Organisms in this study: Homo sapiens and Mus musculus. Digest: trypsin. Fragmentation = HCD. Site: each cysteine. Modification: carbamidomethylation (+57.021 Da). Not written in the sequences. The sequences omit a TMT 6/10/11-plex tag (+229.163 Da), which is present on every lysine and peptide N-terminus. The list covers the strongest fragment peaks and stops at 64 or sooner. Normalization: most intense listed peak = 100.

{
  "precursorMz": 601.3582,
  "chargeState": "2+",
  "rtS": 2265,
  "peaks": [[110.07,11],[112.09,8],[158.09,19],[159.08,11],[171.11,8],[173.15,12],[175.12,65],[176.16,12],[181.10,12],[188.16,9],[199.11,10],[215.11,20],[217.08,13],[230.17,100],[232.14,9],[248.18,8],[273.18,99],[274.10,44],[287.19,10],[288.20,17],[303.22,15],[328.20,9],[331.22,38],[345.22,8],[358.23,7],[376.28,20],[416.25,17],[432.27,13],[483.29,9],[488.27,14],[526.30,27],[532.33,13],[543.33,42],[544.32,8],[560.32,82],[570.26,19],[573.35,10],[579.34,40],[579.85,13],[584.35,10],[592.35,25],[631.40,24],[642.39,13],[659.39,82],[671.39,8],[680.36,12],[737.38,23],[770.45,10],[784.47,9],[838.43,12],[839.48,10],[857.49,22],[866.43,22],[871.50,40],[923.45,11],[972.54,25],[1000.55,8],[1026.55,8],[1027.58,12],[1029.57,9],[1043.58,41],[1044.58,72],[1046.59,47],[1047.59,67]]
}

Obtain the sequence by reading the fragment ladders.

At charge 2+, a precursor m/z of 601.3582 gives a neutral mass of 1200.702 Da.

The y series goes from the C-terminus, and its starting value is water plus a proton (19.018):
y1 175.12: +156.10 = R
y2 232.14: +57.02 = G
y3 345.22: +113.08 = L/I
y5 543.33: +198.11 = maybe P + T; order not shown
y6 642.39: +99.06 = V
y7 770.45: +128.06 = Q
y8 871.50: +101.05 = T
Step from the final y ion to the whole peptide (MH+): 330.21 = T with the terminal +229.16

b fragments, read from the N-terminus, starting with one proton (1.007):
b1 331.22: +330.21 = T with the terminal +229.16
b2 432.27: +101.05 = T
b3 560.32: +128.05 = Q
b4 659.39: +99.07 = V
b6 857.49: +198.10 = maybe P + T; order not shown
From the last b ion up to MH+ less water: 326.21 = an unassigned stretch

These steps get as far as TTQV[198.10]LGR, leaving the gaps open. Mass does not tell L from I, so L stands for either.

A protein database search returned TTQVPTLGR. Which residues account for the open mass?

Gap 198.10 -> PT (198.100)
Whole peptide: calculated 1200.703 Da, measured 1200.702.

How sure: 99%
Assigned peaks:
- 112.09: immonium R-NH3
- 158.09: y1-NH3
- 175.12: y1
- 215.11: y2-NH3
- 230.17: whole tag
- 232.14: y2
- 303.22: a1
- 328.20: y3-NH3
- 331.22: b1
- 345.22: y3
- 432.27: b2
- 526.30: y5-NH3
- 532.33: a3
- 543.33: y5
- 560.32: b3
- 592.35: precursor-H2O 2+
- 631.40: a4
- 642.39: y6
- 659.39: b4
- 770.45: y7
- 839.48: b6-H2O
- 857.49: b6
- 871.50: y8